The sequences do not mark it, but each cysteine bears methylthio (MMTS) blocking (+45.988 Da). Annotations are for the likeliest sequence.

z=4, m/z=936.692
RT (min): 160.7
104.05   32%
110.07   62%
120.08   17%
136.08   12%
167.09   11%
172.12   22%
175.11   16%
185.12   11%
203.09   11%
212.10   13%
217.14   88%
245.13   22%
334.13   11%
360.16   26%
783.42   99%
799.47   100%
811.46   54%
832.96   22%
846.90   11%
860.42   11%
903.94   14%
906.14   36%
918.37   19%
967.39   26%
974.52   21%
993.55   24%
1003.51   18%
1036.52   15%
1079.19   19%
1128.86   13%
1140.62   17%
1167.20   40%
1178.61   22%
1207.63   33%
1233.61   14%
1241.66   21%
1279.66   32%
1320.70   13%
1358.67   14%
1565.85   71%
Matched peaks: 799.47 is y7 | 783.42 is y14++ | 217.14 is a2 | 1565.85 is y14 | 110.07 is immonium H | 1167.20 is y31+++ | 906.14 is y24+++ | 104.05 is immonium M | 360.16 is b3 | 993.55 is y9 | 245.13 is b2 | 832.96 is y15++ | 1241.66 is y11 | 1079.19 is y29+++ | 120.08 is immonium F | 1140.62 is y10 | 1036.52 is y27+++ | 1233.61 is y22++ | 903.94 is y32++++ | 1358.67 is y24++ | 1128.86 is y30+++ | 212.10 is PN internal | 136.08 is immonium Y
Candidate: MLDCGADYLHLDVMDGHFVPNITFGHPVVESLR (0.90)
Formula: C166H251N43O48S4
Calculated mass: 3742.7405 Da
Matched intensity: 70%
Bond coverage: 13 of 32
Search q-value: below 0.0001
From protein: Ribulose-phosphate 3-epimerase (RPEL1, A0A8V0Y4F2)
Position in protein: 26-58
Organism: Gallus gallus
Precursor neutral mass: 3742.739 Da
Residues whose order the peaks leave open: G5-A6, D7-L9, H10-L11, D12-F18, P20-I22, G25-H26, P27-R33

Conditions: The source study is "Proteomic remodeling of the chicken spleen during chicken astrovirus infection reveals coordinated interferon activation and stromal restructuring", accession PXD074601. The analysed material came from Gallus gallus. The sample: strain: specific-pathogen-free White Leghorn; material: spleen; time: 4 days post-infection. Enzyme: trypsin. Measured on Q Exactive.